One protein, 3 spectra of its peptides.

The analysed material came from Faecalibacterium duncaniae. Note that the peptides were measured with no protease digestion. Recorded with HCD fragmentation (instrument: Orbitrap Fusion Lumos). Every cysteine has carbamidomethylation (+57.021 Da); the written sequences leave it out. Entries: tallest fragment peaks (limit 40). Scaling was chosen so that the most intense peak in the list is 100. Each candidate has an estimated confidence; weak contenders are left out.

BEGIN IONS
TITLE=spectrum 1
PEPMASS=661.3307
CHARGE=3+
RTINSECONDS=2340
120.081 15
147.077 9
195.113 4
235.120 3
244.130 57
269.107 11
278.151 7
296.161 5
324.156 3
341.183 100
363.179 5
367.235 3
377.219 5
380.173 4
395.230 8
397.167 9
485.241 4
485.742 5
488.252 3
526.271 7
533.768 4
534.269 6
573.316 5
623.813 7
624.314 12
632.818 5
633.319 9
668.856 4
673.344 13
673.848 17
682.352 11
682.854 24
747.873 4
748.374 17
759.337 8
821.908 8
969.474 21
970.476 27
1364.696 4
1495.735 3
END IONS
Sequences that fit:
1. MHQPHQPLPPTVMFPPQ, 0.99
Explained peaks: y1 = 147.077; y2 = 244.130; y3 = 341.183; y4 = 488.252; b2 = 269.107; b3 = 397.167; b6 = 759.337; b6²⁺ = 380.173; b8 = 969.474; b8²⁺ = 485.241; b9²⁺ = 533.768; b11²⁺ = 632.818; b12²⁺ = 682.352; b13²⁺ = 747.873; y3-NH3 = 324.156; b11-H2O²⁺ = 623.813; b12-H2O²⁺ = 673.344; PP internal = 195.113; PH internal = 235.120; PPT-H2O internal = 278.151; PPT internal = 296.161; HQP internal = 363.179; PPTV internal = 395.230; PPTVM internal = 526.271; PHQPL internal = 573.316; immonium F = 120.081; b8²⁺+i = 485.742; b12-H2O²⁺+i = 673.848

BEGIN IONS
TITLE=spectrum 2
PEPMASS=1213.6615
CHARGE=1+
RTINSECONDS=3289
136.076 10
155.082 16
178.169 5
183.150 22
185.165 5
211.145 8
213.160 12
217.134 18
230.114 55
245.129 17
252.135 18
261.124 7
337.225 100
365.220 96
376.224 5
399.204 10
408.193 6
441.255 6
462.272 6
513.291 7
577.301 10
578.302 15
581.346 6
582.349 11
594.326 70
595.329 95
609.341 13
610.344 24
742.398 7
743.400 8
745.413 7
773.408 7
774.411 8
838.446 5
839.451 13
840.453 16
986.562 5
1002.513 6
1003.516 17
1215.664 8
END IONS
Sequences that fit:
1. LVYPFPGPIPN, 0.99
Explained peaks: y2 = 230.114; y6 = 594.326; y8 = 838.446; b2 = 213.160; b3 = 376.224; y6-NH3 = 577.301; a2 = 185.165; PGP internal = 252.135; PGPI internal = 365.220; PFPG internal = 399.204; YPF internal = 408.193; PGPIP internal = 462.272; PFPGPI internal = 609.341; immonium Y = 136.076

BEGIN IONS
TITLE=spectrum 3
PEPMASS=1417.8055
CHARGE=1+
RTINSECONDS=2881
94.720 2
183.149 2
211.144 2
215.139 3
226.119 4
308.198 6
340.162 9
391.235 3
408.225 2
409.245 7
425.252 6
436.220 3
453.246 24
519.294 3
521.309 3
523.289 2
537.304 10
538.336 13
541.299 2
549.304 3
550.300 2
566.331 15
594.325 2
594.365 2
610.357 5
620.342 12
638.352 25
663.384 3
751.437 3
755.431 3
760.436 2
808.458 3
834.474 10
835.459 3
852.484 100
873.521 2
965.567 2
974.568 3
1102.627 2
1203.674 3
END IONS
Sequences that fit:
1. LPQNIPPLTQTPV, 0.99
Explained peaks: y2 = 215.139; y7 = 755.431; y8 = 852.484; y9 = 965.567; b2 = 211.144; b4 = 453.246; b5 = 566.331; b6 = 663.384; b7 = 760.436; b8 = 873.521; b9 = 974.568; b10 = 1102.627; b11 = 1203.674; y8-H2O = 834.474; y8-NH3 = 835.459; a2 = 183.149; a4 = 425.252; a5 = 538.336; PQ internal = 226.119; IPP internal = 308.198; PQN internal = 340.162; PPLT internal = 409.245; PPLTQ internal = 537.304; PLTQT internal = 541.299; PQNIP internal = 550.300; PPLTQT internal = 638.352

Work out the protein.
Beta-casein (CSN2, P02666, Bos taurus).

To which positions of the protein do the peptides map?
LVYPFPGPIPN (73-83), LPQNIPPLTQTPV (85-97), MHQPHQPLPPTVMFPPQ (159-175).

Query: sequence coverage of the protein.
The covered part amounts to 41 of 224 residues (18%).